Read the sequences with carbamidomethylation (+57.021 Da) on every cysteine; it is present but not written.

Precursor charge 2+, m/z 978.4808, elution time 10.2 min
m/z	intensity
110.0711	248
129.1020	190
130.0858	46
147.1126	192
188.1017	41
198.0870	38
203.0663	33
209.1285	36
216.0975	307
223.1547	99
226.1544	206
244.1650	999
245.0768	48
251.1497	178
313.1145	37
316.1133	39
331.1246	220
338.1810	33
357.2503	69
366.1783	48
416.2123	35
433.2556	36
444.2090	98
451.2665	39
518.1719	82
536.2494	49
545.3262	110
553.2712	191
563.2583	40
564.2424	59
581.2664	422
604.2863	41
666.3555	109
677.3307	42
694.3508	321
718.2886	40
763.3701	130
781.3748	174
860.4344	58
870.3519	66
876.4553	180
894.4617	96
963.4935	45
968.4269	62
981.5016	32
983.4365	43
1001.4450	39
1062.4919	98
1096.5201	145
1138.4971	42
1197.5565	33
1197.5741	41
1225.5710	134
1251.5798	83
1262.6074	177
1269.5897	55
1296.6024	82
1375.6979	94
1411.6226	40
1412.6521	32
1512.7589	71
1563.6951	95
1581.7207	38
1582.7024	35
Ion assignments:
- H immonium, 110.0711
- y1-H2O, 129.1020
- y1-NH3, 130.0858
- y1, 147.1126
- a2, 188.1017
- b2-H2O, 198.0870
- int. SD, 203.0663
- b2, 216.0975
- int. IH-CO, 223.1547
- y2-H2O, 226.1544
- y2, 244.1650
- int. DE, 245.0768
- int. IH, 251.1497
- b3-H2O, 313.1145
- int. DEA, 316.1133
- b3, 331.1246
- int. HLS, 338.1810
- y3, 357.2503
- int. DIH, 366.1783
- a4, 416.2123
- b4, 444.2090
- int. IHLS, 451.2665
- y5, 545.3262
- a5, 553.2712
- b5-H2O, 563.2583
- b5-NH3, 564.2424
- b5, 581.2664
- b11-H2O 2+, 604.2863
- a6, 666.3555
- b6-NH3, 677.3307
- b6, 694.3508
- b7-H2O, 763.3701
- b7, 781.3748
- y8, 860.4344
- b8-H2O, 876.4553
- b8, 894.4617
- b9-H2O, 963.4935
- b9, 981.5016
- y10, 1062.4919
- b10, 1096.5201
- a11, 1197.5741
- b11, 1225.5710
- y12, 1262.6074
- b12, 1296.6024
- y13, 1375.6979
- b13, 1411.6226
- y14, 1512.7589
- b15-H2O, 1581.7207
- b15-NH3, 1582.7024
Proposed peptide: NTDIHLSISDEADSTIPK
Probability correct: 99%
Modified residues: none | Formula: C82H134N22O33 | Precursor error: -0.7 ppm | Explained intensity: 89% | Bond coverage: 15 of 17 | Neutral mass: 1954.947 Da | Stretches of unproven order: N1-T2, S14-T15

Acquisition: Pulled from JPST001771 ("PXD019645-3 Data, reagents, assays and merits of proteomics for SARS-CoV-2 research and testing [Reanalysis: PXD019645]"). Experimental condition: material: cells. Digestion enzyme: trypsin. Measurements were performed with Orbitrap Fusion Lumos as the instrument.